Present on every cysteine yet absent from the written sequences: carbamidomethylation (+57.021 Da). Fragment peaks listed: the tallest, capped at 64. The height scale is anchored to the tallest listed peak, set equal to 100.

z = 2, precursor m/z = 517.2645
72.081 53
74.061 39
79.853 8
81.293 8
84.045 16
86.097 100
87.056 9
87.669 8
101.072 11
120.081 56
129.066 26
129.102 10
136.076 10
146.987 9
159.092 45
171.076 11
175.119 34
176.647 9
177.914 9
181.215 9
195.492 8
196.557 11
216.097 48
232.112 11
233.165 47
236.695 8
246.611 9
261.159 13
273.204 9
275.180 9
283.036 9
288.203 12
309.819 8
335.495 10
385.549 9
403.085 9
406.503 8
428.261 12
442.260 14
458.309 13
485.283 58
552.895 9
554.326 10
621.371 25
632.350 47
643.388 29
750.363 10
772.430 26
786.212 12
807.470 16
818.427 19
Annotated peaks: 72.081 immonium V, 74.061 a1, 87.056 immonium N, 120.081 immonium F, 159.092 immonium W, 175.119 y1, 216.097 b2, 428.261 y4, 485.283 y5, 632.350 y6, 818.427 y7
Proposed peptides: {"TNWFGPVGR": 0.99}
PTMs: none; Formula: C48H68N14O12; Calculated mass: 1032.5141 Da; Explained intensity: 41%; Bonds covered: 5 of 8; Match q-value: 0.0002; Protein: Dimethylglycine dehydrogenase, mitochondrial (DMGDH, A0A671VKX2); Location: 517-525; Organism: Sparus aurata; Measured neutral mass: 1032.514 Da

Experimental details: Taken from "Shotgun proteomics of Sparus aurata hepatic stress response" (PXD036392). Sample from Sparus aurata. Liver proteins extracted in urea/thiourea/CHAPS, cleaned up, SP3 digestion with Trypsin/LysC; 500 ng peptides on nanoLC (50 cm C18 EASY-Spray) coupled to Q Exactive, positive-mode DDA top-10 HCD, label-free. Digested with trypsin. The measurements were made on Q Exactive.